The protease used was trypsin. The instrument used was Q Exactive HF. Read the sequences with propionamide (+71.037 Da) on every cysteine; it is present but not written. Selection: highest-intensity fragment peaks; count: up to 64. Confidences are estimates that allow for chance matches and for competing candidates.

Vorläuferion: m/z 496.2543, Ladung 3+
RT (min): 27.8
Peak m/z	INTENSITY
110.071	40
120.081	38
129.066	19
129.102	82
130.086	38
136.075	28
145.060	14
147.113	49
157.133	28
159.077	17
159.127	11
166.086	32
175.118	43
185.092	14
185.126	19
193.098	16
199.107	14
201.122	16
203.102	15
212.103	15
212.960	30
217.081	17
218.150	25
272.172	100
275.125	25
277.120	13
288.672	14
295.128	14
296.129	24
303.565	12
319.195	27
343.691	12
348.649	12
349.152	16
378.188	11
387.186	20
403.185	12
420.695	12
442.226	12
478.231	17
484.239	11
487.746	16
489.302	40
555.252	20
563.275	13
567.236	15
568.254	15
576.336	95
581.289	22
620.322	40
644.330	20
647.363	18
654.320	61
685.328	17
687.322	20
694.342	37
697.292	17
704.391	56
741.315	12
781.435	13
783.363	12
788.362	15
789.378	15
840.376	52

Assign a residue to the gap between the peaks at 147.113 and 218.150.
With a residue mass of 71.037, alanine (A) matches the gap of 71.037.

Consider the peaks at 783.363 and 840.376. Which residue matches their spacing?
That is a gap of 57.013, so it matches glycine (G) (residue mass 57.021).

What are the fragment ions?
147.11 y1 +K
218.15 y2 +A
319.20 y3 +T
489.30 y5 +GL
576.34 y6 +S
288.67 y6^2
647.36 y7 +A
704.39 y8 +G
694.34 y14^2
654.32 b6
783.36 b7 +E
840.38 b8 +G
420.70 b8^2
130.09 y1-17
201.12 y2-17
343.69 y8-18^2
129.10 a2
129.07 internal GA
145.06 internal SG
159.08 internal AS

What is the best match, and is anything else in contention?
VGRPEDEGASGLTAK
Confidence: 0.99
Alternative assignments: none in contention